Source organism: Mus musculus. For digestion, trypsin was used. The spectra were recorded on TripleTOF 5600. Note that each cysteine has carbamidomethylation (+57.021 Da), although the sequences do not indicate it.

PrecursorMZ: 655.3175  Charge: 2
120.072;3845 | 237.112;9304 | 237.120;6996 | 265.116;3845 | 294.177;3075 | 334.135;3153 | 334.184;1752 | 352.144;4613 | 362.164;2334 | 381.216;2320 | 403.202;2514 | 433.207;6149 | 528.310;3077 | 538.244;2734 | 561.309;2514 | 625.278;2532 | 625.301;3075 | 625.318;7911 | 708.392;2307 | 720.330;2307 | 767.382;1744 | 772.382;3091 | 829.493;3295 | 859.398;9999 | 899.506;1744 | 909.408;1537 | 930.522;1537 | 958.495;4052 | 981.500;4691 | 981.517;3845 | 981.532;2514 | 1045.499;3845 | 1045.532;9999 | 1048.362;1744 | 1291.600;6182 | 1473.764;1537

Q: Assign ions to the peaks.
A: 381.22 [y3+ +FSK], 625.30 [y5+ +PM(ox)], 772.38 [y6+ +F], 859.40 [y7+ +S], 1045.50 [y9+ +SV], 265.12 [b2+ +TY], 352.14 [b3+ +S], 538.24 [b5+ +VS], 981.50 [y9-CH4SO+], 334.14 [b3-H2O+], 433.21 [b4-H2O+], 237.12 [a2+]

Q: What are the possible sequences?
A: TYSVSFPM(ox)FSK
Match probability: 99%

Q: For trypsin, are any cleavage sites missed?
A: No.

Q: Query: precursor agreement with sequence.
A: With a calculated m/z of 655.3103, the error comes to +11.0 ppm.

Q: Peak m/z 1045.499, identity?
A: Peak at m/z 1045.499, assigned y9+: the last 9 residues (SVSFPMFSK), charge 1+.